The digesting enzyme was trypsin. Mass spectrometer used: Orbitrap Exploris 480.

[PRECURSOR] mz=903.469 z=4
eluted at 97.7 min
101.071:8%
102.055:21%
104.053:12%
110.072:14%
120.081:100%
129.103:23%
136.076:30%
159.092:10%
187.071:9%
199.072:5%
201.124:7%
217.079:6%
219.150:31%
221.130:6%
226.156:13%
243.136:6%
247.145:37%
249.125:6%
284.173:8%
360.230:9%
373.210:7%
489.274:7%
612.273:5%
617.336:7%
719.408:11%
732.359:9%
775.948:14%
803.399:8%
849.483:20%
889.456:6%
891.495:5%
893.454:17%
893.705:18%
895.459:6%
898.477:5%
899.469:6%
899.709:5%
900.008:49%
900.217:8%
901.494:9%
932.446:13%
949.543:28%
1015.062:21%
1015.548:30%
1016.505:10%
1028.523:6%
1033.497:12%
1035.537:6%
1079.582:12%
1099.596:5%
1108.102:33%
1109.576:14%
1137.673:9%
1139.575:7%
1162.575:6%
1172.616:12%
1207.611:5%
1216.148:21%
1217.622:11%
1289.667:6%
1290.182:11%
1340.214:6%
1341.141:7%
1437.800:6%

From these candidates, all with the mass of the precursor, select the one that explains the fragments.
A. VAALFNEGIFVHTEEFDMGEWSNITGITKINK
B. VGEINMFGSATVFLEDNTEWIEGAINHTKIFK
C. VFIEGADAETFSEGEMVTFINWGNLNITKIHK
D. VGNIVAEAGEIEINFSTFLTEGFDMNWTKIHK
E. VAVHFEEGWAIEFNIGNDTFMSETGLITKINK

C

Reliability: 99%
Peaks accounted for: y2 284.173, y10 1137.673, y12 1437.800, y12^2 719.408, y13^2 775.948, y14^2 849.483, y15^2 900.008, y16^2 949.543, y17^2 1015.062, y18^2 1079.582, y19^2 1108.102, y20^2 1172.616, y21^2 1216.148, y22^2 1289.667, b2 247.145, b3 360.230, b4 489.274, b6 617.336, b7 732.359, b8 803.399, b9 932.446, b10 1033.497, y1-H2O 129.103, y15-NH3^2 891.495, y21-NH3^2 1207.611, a2 219.150, EG internal 187.071, VT internal 201.124, TF-CO internal 221.130, IE internal 243.136, TF internal 249.125, immonium E 102.055, immonium M 104.053, immonium H 110.072, immonium F 120.081, immonium W 159.092